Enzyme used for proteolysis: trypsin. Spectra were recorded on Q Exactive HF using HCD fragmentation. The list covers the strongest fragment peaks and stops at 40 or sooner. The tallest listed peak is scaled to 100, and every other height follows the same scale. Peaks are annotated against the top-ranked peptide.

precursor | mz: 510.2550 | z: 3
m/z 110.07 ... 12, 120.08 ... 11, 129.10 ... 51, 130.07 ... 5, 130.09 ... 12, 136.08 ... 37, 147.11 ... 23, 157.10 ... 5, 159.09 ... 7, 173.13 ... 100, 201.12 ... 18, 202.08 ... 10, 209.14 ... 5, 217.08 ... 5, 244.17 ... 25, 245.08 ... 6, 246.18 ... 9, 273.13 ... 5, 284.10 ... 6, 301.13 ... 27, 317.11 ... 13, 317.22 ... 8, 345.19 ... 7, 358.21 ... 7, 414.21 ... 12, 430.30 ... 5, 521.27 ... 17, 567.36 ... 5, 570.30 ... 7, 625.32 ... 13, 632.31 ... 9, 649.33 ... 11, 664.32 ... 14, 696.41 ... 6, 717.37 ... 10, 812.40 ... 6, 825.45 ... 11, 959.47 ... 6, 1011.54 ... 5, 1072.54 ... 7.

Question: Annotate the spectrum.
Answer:
147.11: y1+ +K
244.17: y2+ +P
358.21: y3+ +N
521.27: y4+ +Y
649.33: y5+ +Q
812.40: y6+ +Y
959.47: y7+ +F
1072.54: y8+ +L
157.10: b2+ +GV
570.30: b5+ +YHL
717.37: b6+ +F
130.09: y1-NH3+
632.31: y5-NH3+
129.10: a2+
273.13: int YH-CO
301.13: int YH
414.21: int YHL
110.07: Imm-H
120.08: Imm-F
136.08: Imm-Y

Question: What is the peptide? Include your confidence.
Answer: GVYHLFYQYNPK, 90%
Likely also present: SLSNDWEEHLAVK/3 at m/z 509.92, with b2+ 201.12, y2+ 246.18, y3+ 317.22, y4+ 430.30, y5+ 567.36, y6+ 696.41, y7+ 825.45